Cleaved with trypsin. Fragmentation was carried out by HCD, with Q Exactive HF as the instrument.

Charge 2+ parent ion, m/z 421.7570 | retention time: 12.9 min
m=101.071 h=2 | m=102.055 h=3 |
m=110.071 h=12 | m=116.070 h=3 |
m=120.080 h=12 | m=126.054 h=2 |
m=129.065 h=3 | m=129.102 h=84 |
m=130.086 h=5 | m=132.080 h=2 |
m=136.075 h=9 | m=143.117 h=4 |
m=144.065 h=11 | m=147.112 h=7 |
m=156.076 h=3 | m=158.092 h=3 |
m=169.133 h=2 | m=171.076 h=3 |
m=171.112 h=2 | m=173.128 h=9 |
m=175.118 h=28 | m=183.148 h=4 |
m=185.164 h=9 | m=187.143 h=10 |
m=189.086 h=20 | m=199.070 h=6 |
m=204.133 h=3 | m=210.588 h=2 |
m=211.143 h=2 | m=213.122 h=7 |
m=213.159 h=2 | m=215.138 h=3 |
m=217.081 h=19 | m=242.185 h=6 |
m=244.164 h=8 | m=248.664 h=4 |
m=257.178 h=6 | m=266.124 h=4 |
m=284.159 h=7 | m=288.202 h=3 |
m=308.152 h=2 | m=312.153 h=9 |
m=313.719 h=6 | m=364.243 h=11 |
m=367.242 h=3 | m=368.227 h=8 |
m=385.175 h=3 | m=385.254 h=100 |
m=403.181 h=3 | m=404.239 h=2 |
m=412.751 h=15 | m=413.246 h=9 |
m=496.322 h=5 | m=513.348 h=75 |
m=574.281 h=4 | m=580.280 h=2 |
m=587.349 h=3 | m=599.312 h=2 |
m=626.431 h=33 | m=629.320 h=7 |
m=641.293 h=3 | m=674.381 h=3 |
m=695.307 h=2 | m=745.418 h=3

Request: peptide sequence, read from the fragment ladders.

The 2+ precursor at m/z 421.7570 corresponds to a neutral mass of 841.499 Da.

In the y series, reading runs from the C-terminus and begins at water plus a proton (19.018):
y1 175.118: +156.100 = R
y2 288.202: +113.084 = L/I
y3 385.254: +97.052 = P
y4 513.348: +128.094 = K
y5 626.431: +113.083 = L/I
MH+ exceeds the last y ion by 216.08, corresponding to a mass that would fit D + T, or E + S

Partial sequence: <gap 216.08>LKPLR. Read L as L or I.

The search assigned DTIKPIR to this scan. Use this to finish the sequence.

216.08 = DT (calculated 216.075)
Total: 841.502 Da calculated, 841.499 Da from the precursor.

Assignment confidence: 0.99
Labelled peaks:
m/z 158.092: y1-17
m/z 175.118: y1
m/z 183.148: int PI-28
m/z 187.143: int TI-28
m/z 189.086: a2
m/z 199.070: b2-18
m/z 211.143: int PI
m/z 215.138: int TI
m/z 217.081: b2
m/z 242.185: int IK
m/z 248.664: y4-17(2+)
m/z 257.178: y4(2+)
m/z 288.202: y2
m/z 312.153: b3-18
m/z 313.719: y5(2+)
m/z 364.243: y6(2+)
m/z 367.242: y3-18
m/z 368.227: y3-17
m/z 385.254: y3
m/z 412.751: parent-18(2+)
m/z 413.246: parent-17(2+)
m/z 496.322: y4-17
m/z 513.348: y4
m/z 626.431: y5